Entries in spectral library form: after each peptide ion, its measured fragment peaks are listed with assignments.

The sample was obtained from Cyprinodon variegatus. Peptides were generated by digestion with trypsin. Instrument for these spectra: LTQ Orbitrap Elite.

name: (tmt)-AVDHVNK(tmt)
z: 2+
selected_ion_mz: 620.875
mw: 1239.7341
mzs: [110.071, 173.150, 175.156, 186.153, 230.170, 251.248, 253.093, 253.242, 255.248, 255.261, 257.255, 257.268, 261.269, 273.212, 301.207, 311.238, 330.269, 352.160, 372.281, 376.275, 400.276, 429.089, 444.606, 445.766, 473.291, 490.319, 515.302, 589.386, 624.366, 652.361, 726.447, 751.430, 761.255, 841.473, 883.480, 1068.597, 1083.618, 1084.609, 1085.624, 1240.739]
intensities: [11, 5, 3, 5, 61, 82, 5, 74, 100, 56, 29, 32, 19, 13, 21, 3, 3, 6, 7, 10, 10, 14, 17, 41, 3, 30, 56, 20, 11, 31, 23, 10, 3, 9, 6, 6, 8, 9, 23, 34]
assignment: ["Imm-H", null, null, null, "intact tag", null, null, null, null, null, null, null, null, "a1", "b1", null, null, "internal VDH", "a2", "y1", "b2", null, null, null, "y2-NH3", "y2", "b3", "y3", "a4", "b4", "y4", "b5", null, "y5", null, null, null, null, null, "p"]
Confidence: 99%

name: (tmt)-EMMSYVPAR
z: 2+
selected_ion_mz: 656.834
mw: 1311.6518
mzs: [136.076, 141.102, 158.092, 169.097, 175.119, 186.124, 186.153, 229.130, 230.170, 251.248, 253.242, 255.249, 255.261, 257.255, 257.268, 261.269, 326.182, 331.218, 343.209, 350.120, 359.213, 490.253, 605.342, 621.293, 653.317, 680.331, 690.315, 692.373, 708.326, 823.412, 843.394, 853.380, 871.388, 954.453, 970.455, 1083.496, 1154.530, 1155.531, 1157.542, 1312.656]
intensities: [37, 9, 9, 16, 61, 8, 8, 13, 60, 69, 75, 100, 59, 43, 51, 29, 41, 24, 29, 7, 32, 25, 7, 31, 9, 11, 18, 9, 68, 9, 30, 9, 35, 17, 9, 8, 7, 37, 51, 31]
assignment: ["Imm-Y", "internal PA-CO", "y1-NH3", "internal PA", "y1", null, null, "y2-NH3", "intact tag", null, null, null, null, null, null, null, "y3-NH3", "a1", "y3", "internal MMS", "b1", "b2", "y5", "b3", null, "a4", "b4-H2O", "y6", "b4", "y7", "a5", "b5-H2O", "b5", "y8", "b6", null, null, null, null, "p"]
Confidence: 99%

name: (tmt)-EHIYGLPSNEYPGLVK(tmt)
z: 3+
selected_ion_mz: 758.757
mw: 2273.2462
mzs: [110.071, 136.076, 155.081, 185.092, 230.170, 244.093, 251.247, 255.248, 255.261, 257.255, 257.268, 261.269, 268.166, 281.124, 291.184, 299.135, 358.227, 359.212, 371.755, 376.276, 400.181, 428.178, 429.088, 457.769, 468.276, 475.344, 489.358, 496.271, 581.362, 588.427, 609.355, 645.450, 742.501, 760.365, 772.418, 829.439, 873.451, 914.529, 942.525, 986.538]
intensities: [14, 18, 17, 5, 38, 6, 41, 60, 40, 21, 24, 13, 8, 10, 5, 11, 7, 14, 9, 53, 6, 16, 9, 6, 14, 27, 10, 93, 16, 9, 38, 38, 82, 24, 23, 100, 16, 26, 35, 11]
assignment: ["Imm-H", "Imm-Y", "internal PG", "internal PS", "intact tag", "internal NE", null, null, null, null, null, null, "internal GLP", "internal PSN-H2O", null, "internal PSN", null, "b1", "y5++", "y1", null, "internal PSNE", null, null, "a2", "y2", null, "b2", "a3", "y3", "b3", "y4", "y5", null, "b4", "b5", null, "a6", "b6", null]
Confidence: 99%